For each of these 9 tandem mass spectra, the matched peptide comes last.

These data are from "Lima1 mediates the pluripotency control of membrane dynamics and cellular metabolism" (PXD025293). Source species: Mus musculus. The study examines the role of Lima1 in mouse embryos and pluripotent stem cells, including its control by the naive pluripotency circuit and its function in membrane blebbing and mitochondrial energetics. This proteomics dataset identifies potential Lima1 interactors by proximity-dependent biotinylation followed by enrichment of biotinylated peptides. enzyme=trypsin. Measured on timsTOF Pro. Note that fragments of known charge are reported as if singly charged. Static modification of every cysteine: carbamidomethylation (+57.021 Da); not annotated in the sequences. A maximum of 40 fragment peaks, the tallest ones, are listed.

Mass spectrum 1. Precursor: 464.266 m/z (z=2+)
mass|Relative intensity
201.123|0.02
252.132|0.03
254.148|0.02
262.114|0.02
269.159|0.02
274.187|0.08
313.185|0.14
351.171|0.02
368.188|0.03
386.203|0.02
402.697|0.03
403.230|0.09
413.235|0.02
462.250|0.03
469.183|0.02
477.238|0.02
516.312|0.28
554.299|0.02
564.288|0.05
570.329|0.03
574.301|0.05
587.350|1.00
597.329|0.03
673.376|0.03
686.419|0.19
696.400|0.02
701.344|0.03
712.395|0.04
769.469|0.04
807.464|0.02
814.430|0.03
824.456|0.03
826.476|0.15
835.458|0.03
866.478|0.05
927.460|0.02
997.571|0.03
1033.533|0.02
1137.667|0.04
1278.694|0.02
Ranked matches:
- TGT[Dehydrated]VALEVR (prob. 0.85)
Molecular formula: C40H70N12O13
Calculated monoisotopic mass: 926.5185 Da
Precursor neutral mass: 926.517 Da
Peak labels: 587.35 -> y5, 516.31 -> y4, 686.42 -> y6, 826.48 -> y8, 403.23 -> y3, 274.19 -> y2, 570.33 -> y5-NH3, 254.15 -> int. T[Dehydrated]VA, 386.20 -> y3-NH3

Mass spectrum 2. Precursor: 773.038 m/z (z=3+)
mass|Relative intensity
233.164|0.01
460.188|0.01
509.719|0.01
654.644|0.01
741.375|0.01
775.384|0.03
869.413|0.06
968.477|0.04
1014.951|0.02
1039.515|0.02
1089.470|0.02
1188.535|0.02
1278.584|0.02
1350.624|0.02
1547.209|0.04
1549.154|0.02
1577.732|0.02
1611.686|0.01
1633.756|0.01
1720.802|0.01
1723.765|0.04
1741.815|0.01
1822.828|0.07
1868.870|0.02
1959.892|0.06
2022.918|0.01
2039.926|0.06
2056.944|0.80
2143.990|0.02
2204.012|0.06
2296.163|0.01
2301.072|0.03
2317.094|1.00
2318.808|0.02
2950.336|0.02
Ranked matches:
- LFPHVLCHNCAVEFNFGQK (prob. 0.99)
Molecular formula: C105H153N29O27S2
Calculated monoisotopic mass: 2316.0932 Da
Precursor neutral mass: 2316.092 Da
Specificity: one end was not made by the enzyme
Peak labels: 2317.09 -> precursor, 2056.94 -> y17, 1822.83 -> y15, 1959.89 -> y16, 2039.93 -> y17-NH3, 2204.01 -> y18, 869.41 -> y7, 968.48 -> y8, 1723.77 -> y14, 1278.58 -> b10, 1039.52 -> y9, 1577.73 -> b13, 233.16 -> a2, 460.19 -> int. CAVE

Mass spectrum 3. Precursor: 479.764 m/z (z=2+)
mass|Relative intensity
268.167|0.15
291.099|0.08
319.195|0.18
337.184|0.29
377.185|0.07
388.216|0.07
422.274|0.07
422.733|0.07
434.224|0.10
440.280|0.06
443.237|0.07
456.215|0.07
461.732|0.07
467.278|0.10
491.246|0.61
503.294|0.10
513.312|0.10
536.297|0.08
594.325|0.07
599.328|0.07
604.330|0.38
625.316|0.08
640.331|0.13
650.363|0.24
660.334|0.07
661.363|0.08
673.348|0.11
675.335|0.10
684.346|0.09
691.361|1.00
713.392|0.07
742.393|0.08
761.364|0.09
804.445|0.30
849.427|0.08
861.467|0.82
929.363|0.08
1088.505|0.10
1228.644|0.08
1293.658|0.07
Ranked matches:
- PGLSIGDTAK (prob. 0.99)
Molecular formula: C41H71N11O15
Calculated monoisotopic mass: 957.5131 Da
Precursor neutral mass: 957.513 Da
Specificity: one end was not made by the enzyme
Peak labels: 691.36 -> y7, 861.47 -> y9, 491.25 -> y5, 604.33 -> y6, 804.45 -> y8, 337.18 -> b4-H2O, 319.20 -> y3, 268.17 -> b3, 640.33 -> b7, 673.35 -> y7-H2O, 434.22 -> y4

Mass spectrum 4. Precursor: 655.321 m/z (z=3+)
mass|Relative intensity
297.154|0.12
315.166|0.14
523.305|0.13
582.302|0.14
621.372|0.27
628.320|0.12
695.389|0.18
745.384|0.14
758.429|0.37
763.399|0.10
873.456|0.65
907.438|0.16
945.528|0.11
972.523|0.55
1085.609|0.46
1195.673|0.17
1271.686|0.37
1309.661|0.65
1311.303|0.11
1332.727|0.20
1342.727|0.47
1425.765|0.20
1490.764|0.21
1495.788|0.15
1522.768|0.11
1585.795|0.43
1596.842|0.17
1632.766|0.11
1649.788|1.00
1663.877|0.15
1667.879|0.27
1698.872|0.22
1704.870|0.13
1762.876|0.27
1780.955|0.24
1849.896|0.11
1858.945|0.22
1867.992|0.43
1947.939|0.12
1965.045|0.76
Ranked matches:
- NSLCM[Oxidation]AWLVDHVYAIR (prob. 0.99)
Molecular formula: C87H134N24O24S2
Calculated monoisotopic mass: 1962.9444 Da
Precursor neutral mass: 1962.941 Da
Specificity: one end was not made by the enzyme
Peak labels: 1649.79 -> y13, 873.46 -> y7, 972.52 -> y8, 1342.73 -> y11, 1085.61 -> y9, 1585.80 -> y13-CH4SO, 758.43 -> y6, 1271.69 -> y10, 1762.88 -> y14, 621.37 -> y5, 1698.87 -> y14-CH4SO, 1425.77 -> y12-CH4SO, 745.38 -> y12++, 315.17 -> b3, 297.15 -> b3-H2O, 1632.77 -> y13-NH3, 1849.90 -> y15

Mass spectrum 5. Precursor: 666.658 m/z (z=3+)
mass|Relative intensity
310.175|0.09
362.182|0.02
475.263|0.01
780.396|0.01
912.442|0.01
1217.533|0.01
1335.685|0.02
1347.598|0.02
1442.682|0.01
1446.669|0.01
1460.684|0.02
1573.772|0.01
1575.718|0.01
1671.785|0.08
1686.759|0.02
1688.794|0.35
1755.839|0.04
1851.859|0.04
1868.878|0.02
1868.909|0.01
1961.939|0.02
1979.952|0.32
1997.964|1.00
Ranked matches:
- EIHLWFKPEELIDYK with a calcium ion in place of two protons (+37.947 Da); the site is not settled (prob. 0.90)
Precursor neutral mass: 1996.952 Da
Peak labels: 1997.96 -> precursor, 1688.79 -> b13, 310.18 -> y2, 1671.79 -> b13-NH3, 1851.86 -> b14, 1755.84 -> y13, 1460.68 -> b11, 362.18 -> b3-H2O, 1347.60 -> b10, 1573.77 -> b12, 1442.68 -> b11-H2O, 1868.91 -> y14, 475.26 -> b4-H2O

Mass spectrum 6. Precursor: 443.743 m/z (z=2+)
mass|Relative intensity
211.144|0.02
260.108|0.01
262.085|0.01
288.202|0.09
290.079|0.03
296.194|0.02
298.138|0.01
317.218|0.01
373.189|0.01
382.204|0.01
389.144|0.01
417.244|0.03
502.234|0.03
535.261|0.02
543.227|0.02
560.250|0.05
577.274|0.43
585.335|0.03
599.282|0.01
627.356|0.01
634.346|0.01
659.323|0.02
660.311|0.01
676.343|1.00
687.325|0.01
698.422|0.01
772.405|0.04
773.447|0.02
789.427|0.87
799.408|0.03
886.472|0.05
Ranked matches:
- PLVCEIR (prob. 0.99)
Molecular formula: C38H67N11O11S
Calculated monoisotopic mass: 885.4742 Da
Precursor neutral mass: 885.471 Da
Specificity: one end was not made by the enzyme
Peak labels: 676.34 -> y5, 789.43 -> y6, 577.27 -> y4, 288.20 -> y2, 560.25 -> y4-NH3, 772.41 -> y6-NH3, 502.23 -> int. LVCE, 290.08 -> int. CE, 417.24 -> y3, 211.14 -> b2, 260.11 -> int. VC, 599.28 -> b5, 262.09 -> int. CE-CO, 373.19 -> int. LVC

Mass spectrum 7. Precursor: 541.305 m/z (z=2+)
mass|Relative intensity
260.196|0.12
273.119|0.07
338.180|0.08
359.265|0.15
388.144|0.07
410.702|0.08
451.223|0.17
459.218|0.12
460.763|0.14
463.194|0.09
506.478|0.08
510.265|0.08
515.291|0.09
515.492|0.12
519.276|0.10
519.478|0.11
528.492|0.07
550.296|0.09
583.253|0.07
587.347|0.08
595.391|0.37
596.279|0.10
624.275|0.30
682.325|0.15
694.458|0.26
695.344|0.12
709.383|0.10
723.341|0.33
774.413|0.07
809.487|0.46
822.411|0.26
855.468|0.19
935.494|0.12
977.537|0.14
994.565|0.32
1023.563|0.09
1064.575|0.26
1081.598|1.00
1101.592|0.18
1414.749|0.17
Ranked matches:
- SGQDVHVVLK (prob. 0.99)
Molecular formula: C47H80N14O15
Calculated monoisotopic mass: 1080.5928 Da
Precursor neutral mass: 1080.595 Da
Specificity: one end was not made by the enzyme
Peak labels: 1081.60 -> precursor, 809.49 -> y7, 595.39 -> y5, 723.34 -> b7, 994.57 -> y9, 624.28 -> b6, 822.41 -> b8, 694.46 -> y6, 359.27 -> y3, 977.54 -> y9-NH3, 460.76 -> y8-NH3++, 695.34 -> a7, 260.20 -> y2, 935.49 -> b9, 596.28 -> a6, 273.12 -> b3, 388.14 -> b4

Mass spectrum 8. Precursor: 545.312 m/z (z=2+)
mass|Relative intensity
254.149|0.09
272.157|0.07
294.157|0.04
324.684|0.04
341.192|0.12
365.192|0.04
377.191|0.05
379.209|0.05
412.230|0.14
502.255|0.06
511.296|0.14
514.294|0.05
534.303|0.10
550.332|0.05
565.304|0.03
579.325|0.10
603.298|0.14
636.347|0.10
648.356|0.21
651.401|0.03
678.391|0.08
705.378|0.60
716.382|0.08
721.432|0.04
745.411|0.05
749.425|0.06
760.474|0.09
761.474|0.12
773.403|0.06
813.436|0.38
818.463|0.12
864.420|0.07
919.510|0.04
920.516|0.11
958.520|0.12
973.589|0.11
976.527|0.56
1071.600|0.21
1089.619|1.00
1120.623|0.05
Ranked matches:
- IGTIGHVAHGK (prob. 0.99)
Molecular formula: C48H80N16O13
Calculated monoisotopic mass: 1088.6091 Da
Precursor neutral mass: 1088.609 Da
Specificity: one end was not made by the enzyme
Peak labels: 1089.62 -> precursor, 705.38 -> y7, 976.53 -> y10, 648.36 -> y6, 511.30 -> y5, 412.23 -> y4, 958.52 -> y10-H2O, 818.46 -> y8, 341.19 -> y3, 579.33 -> b6, 254.15 -> b3-H2O, 678.39 -> b7, 272.16 -> b3, 749.43 -> b8, 365.19 -> int. GHVA, 721.43 -> a8, 324.68 -> y6++, 919.51 -> y9, 294.16 -> int. GHV

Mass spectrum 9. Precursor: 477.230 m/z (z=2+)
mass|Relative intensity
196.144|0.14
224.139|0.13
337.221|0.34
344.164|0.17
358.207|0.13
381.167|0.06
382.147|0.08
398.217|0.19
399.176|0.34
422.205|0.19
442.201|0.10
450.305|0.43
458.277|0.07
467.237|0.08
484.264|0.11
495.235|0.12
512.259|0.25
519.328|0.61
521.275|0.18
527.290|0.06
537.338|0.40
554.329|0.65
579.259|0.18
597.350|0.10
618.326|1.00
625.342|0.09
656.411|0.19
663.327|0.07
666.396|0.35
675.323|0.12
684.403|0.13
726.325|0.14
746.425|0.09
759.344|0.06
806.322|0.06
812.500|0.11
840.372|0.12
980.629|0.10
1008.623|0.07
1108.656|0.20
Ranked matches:
- LNFHLYM[Oxidation] (prob. 0.90)
Molecular formula: C45H64N10O11S
Calculated monoisotopic mass: 952.4477 Da
Precursor neutral mass: 952.445 Da
Specificity: one end was not made by the enzyme
Peak labels: 512.26 -> b4, 579.26 -> y4, 726.33 -> y5, 840.37 -> y6, 495.24 -> b4-NH3, 484.26 -> a4, 442.20 -> y3, 597.35 -> a5, 625.34 -> b5